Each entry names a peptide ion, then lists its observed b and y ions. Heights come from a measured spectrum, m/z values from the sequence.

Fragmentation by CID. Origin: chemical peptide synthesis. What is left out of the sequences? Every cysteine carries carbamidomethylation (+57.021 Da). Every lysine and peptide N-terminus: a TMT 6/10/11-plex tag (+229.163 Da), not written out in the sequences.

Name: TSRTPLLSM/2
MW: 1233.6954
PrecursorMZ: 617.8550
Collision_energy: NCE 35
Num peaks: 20
237.090 21 y2
331.218 8 b1
338.203 4 b4++
350.174 6 y3
386.729 2 b5++
418.250 4 b2
443.271 70 b6++
452.750 5 y8++
463.258 2 y4
499.813 100 b7++
543.329 84 b8++
560.311 17 y5
574.351 19 b3
661.359 6 y6
675.399 10 b4
817.460 4 y7
885.536 22 b6
904.492 17 y8
998.620 31 b7
1085.652 5 b8

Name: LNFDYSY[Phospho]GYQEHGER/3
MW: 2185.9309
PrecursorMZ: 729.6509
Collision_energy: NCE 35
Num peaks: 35
249.625 15 y4++
304.162 5 y2
314.146 5 y5++
343.254 27 b1
361.183 51 y3
378.175 18 y6++
457.297 25 b2
459.707 21 y7++
488.218 48 y8++
498.242 69 y4
604.366 31 b3
609.732 45 y9++
627.284 70 y5
653.248 55 y10++
719.393 100 b4
734.780 3 y11++
755.343 54 y6
792.294 26 y12++
865.828 18 y13++
882.456 74 b5
913.885 44 b12++
918.406 22 y7
922.849 12 y14++
942.396 15 b13++
969.488 54 b6
975.428 76 y8
1006.917 74 b14++
1212.518 18 b7
1218.458 14 y9
1269.539 45 b8
1305.490 22 y10
1432.602 11 b9
1468.553 1 y11
1560.661 3 b10
1689.703 5 b11

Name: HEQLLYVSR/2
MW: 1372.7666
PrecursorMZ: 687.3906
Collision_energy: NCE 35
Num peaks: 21
262.151 18 y2
361.219 6 y3
367.229 46 b1
369.211 83 b4++
375.729 2 y6++
425.753 68 b5++
496.272 62 b2
504.280 1 y8++
507.285 61 b6++
524.283 42 y4
600.335 16 b8++
624.330 42 b3
637.367 56 y5
737.414 45 b4
750.451 21 y6
850.498 97 b5
878.509 100 y7
1007.552 97 y8
1013.562 58 b6
1112.630 46 b7
1199.662 40 b8

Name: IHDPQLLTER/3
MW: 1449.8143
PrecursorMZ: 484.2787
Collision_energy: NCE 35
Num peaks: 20
175.119 4 y1
240.660 6 b2++
298.174 25 b3++
304.162 2 y2
343.254 8 b1
346.700 3 b4++
405.209 18 y3
410.729 80 b5++
428.748 100 y7++
467.271 42 b6++
480.313 2 b2
518.293 45 y4
523.813 7 b7++
595.340 68 b3
631.377 42 y5
638.859 2 b9++
692.393 2 b4
759.436 4 y6
820.451 2 b5
856.489 13 y7

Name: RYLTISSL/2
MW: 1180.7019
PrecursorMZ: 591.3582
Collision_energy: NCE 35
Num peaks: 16
219.134 4 y2
306.166 2 y3
382.237 7 b4++
386.271 5 b1
419.250 1 y4
438.779 12 b5++
482.295 24 b6++
520.298 2 y5
525.811 100 b7++
549.335 3 b2
662.419 3 b3
763.466 7 b4
796.445 1 y7
876.550 10 b5
963.582 6 b6
1050.615 2 b7

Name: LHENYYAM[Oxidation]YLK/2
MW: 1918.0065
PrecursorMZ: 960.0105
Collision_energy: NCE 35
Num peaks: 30
343.254 66 b1
376.276 100 y1
435.751 2 y5++
443.735 4 b5++
480.313 66 b2
489.360 56 y2
517.283 5 y6++
525.266 6 b6++
560.785 6 b7++
609.356 95 b3
634.303 21 b8++
652.423 80 y3
655.836 1 y8++
715.834 3 b9++
723.399 67 b4
772.376 5 b10++
788.887 55 y10++
799.459 34 y4
870.496 45 y5
886.462 90 b5
1033.559 53 y6
1049.525 87 b6
1120.562 80 b7
1196.622 30 y7
1267.598 26 b8
1310.665 70 y8
1430.661 24 b9
1439.708 38 y9
1543.745 42 b10
1576.767 55 y10

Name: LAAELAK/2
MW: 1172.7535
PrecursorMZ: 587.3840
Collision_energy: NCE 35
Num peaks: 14
343.254 68 b1
345.223 2 y4++
376.276 55 y1
414.291 57 b2
416.260 1 y6++
447.313 58 y2
485.328 45 b3
560.397 79 y3
614.371 86 b4
689.440 41 y4
727.455 42 b5
760.477 59 y5
798.492 34 b6
831.514 100 y6